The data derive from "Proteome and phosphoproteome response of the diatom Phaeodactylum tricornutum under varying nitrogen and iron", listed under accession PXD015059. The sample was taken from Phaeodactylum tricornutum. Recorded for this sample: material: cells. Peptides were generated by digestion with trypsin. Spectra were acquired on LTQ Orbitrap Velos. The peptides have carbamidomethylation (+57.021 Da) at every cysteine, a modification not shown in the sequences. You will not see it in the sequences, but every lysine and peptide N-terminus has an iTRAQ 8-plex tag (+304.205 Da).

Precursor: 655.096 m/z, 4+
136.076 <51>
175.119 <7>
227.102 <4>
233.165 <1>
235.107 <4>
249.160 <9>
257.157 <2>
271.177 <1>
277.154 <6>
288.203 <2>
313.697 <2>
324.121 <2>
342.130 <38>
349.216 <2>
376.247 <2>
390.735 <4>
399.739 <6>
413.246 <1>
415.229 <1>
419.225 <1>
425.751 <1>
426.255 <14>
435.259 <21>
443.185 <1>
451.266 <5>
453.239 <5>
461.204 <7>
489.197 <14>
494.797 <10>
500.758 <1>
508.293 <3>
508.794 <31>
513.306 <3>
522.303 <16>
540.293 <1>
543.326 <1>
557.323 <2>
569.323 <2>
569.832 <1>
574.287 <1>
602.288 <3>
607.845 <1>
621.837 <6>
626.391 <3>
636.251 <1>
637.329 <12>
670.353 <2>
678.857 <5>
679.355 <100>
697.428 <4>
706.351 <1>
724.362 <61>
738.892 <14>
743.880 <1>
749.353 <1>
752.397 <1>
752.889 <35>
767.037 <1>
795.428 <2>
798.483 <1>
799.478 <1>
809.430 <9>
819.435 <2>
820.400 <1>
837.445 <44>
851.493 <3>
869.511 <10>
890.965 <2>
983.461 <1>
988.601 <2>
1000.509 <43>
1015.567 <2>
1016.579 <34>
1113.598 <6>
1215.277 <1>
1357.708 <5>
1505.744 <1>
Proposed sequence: AHLATAFPEDFLYLSDAYIR
Confidence: high, 99%
Modifications: only the fixed ones
Monoisotopic mass: 2616.3531 Da
Intensity explained: 89%
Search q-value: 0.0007
Protein match: CRAL-TRIO domain-containing protein (PTTT1_LOCUS11719, A0A8J9X0J1)
Residues: 40-59
Species: Phaeodactylum tricornutum
Order not fixed by the main ion series: none
Interpreted peaks:
- 175.119: y1
- 288.203: y2
- 451.266: y3
- 522.303: y4
- 637.329: y5
- 724.362: y6
- 837.445: y7
- 419.225: y7++
- 1000.509: y8
- 500.758: y8++
- 1113.598: y9
- 376.247: b1
- 513.306: b2
- 257.157: b2++
- 626.391: b3
- 313.697: b3++
- 697.428: b4
- 349.216: b4++
- 798.483: b5
- 399.739: b5++
- 869.511: b6
- 435.259: b6++
- 1016.579: b7
- 508.794: b7++
- 557.323: b8++
- 621.837: b9++
- 1357.708: b10
- 679.355: b10++
- 752.889: b11++
- 809.430: b12++
- 890.965: b13++
- 271.177: y2-NH3
- 706.351: y6-H2O
- 819.435: y7-H2O
- 390.735: b5-H2O++
- 851.493: b6-H2O
- 426.255: b6-H2O++
- 670.353: b10-H2O++
- 743.880: b11-H2O++
- 227.102: int. PE
- 235.107: int. AY
- 249.160: int. LY-CO
- 277.154: int. LY
- 324.121: int. PED-H2O
- 342.130: int. PED
- 489.197: int. FPED
- 136.076: imm(Y)